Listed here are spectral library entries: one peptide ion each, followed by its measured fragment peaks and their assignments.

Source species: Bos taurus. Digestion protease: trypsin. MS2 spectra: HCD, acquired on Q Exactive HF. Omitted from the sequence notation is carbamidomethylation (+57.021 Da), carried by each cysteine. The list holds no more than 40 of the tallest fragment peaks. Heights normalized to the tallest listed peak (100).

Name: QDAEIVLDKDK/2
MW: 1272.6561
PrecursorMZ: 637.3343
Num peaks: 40
110.071 46
120.081 22
129.102 40 y1-H2O+
147.113 42 y1+
175.119 56
195.076 31
198.087 20
201.087 37 internal-AE
212.104 29
213.086 26
226.082 22 b2-H2O+
226.118 18
230.114 61
240.098 18
244.095 41 b2+
244.130 25 y2-H2O+
244.165 95
262.143 43 y2+
298.103 30 b3-NH3+
390.233 41 y3+
426.162 30 b4-H2O+
427.145 61 b4-NH3+
505.261 42 y4+
515.330 23
522.301 42
540.226 20 b5-NH3+
618.345 76 y5+
619.327 26
628.330 70 p-H2O++
678.394 34
717.413 100 y6+
815.455 31
830.498 56 y7+
842.339 23
930.475 34
959.538 23 y8+
965.394 19
1030.581 36 y9+
1043.559 28
1145.591 19 y10+
Posterior probability: 99%